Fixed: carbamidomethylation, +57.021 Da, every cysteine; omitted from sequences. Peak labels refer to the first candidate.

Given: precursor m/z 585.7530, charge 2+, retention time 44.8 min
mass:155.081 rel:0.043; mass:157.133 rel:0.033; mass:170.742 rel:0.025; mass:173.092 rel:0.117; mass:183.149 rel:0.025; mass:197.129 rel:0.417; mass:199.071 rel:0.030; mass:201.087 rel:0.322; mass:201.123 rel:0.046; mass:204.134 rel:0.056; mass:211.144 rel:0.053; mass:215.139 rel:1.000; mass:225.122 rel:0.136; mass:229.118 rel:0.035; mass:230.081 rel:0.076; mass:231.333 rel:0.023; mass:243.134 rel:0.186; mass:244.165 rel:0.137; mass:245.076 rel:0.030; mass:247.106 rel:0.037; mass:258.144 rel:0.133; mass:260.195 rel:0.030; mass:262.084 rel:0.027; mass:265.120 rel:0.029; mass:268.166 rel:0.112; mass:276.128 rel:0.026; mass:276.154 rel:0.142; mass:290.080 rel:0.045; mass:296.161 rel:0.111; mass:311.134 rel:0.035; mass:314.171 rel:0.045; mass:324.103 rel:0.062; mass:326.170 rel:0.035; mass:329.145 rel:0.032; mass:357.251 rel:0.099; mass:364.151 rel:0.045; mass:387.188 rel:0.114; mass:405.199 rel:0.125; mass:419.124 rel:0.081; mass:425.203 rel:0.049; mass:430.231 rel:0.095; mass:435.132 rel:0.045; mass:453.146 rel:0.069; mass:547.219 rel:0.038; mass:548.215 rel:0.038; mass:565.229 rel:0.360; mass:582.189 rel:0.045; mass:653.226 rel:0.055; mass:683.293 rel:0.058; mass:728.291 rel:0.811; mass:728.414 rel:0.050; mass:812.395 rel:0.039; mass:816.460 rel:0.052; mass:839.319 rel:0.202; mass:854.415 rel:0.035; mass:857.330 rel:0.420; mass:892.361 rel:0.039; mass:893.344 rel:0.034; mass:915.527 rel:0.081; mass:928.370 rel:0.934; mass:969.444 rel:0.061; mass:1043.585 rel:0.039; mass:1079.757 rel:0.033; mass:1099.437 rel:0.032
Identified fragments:
276.154,y_2 +EK
405.199,y_3 +E
565.229,y_4 +C
728.291,y_5 +Y
857.330,y_6 +E
928.370,y_7 +A
243.134,b_2 +EL
314.171,b_3 +A
258.144,y_2-H2O
387.188,y_3-H2O
547.219,y_4-H2O
839.319,y_6-H2O
225.122,b_2-H2O
296.161,b_3-H2O
425.203,b_4-H2O
215.139,a_2
173.092,internal AE-CO
201.087,internal AE
262.084,internal CE-CO
290.080,internal CE
324.103,internal YC
364.151,internal AEY
419.124,internal CEE
435.132,internal EYC-H2O
453.146,internal EYC
582.189,internal EYCE
Peptide: ELAEYCEEK 99%
Chemical formula: C49H75N11O20S
Monoisotopic mass: 1169.4911 Da
Share of listed intensity explained: 72%
Organism: Aquifex aeolicus
Precursor neutral mass: 1169.491 Da

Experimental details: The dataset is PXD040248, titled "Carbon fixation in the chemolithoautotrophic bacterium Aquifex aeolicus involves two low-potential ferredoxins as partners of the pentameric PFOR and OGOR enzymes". This sample is of Aquifex aeolicus origin. The sample: strain: VF5; material: cells; medium: SME mineral medium with thiosulfate under H2/CO2; time: late exponential phase; extract: total protein extract (5% SDS), S-Trap digestion. Enzymatic digestion was performed using trypsin. MS/MS on Q Exactive, fragmentation by HCD.